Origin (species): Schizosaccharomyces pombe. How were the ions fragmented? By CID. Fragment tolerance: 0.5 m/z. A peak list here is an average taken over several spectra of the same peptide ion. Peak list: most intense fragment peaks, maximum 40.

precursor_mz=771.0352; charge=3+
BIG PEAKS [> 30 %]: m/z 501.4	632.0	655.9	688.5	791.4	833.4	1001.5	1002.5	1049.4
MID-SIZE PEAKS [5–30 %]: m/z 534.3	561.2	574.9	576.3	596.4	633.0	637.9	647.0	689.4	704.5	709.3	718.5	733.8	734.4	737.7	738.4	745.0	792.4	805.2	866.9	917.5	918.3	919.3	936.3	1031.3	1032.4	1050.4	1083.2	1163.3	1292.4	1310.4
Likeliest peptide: ENSFTDELINM[Oxidation]PIGSLSGGWK, near certain, 99%
Modifications: oxidation on M11
Formula: C101H155N25O35S
Backbone bonds with an ion: 11 of 20
From protein: Elongation factor 3 (tef3, O94489)
Organism: Schizosaccharomyces pombe
Peak identities:
501.4,y10²⁺
534.3,y5
561.2,b5-H2O
574.9,y11²⁺
632.0,y12²⁺
655.9,b11²⁺
688.5,y13²⁺
704.5,b12²⁺
734.4,y7
745.0,y14²⁺
791.4,y8
792.4,y8 13C
805.2,b7-H2O
866.9,y16²⁺
917.5,y17²⁺
936.3,b8
1001.5,y10
1002.5,y10 13C
1032.4,b9-NH3
1049.4,b9
1050.4,b9 13C
1163.3,b10
1310.4,b11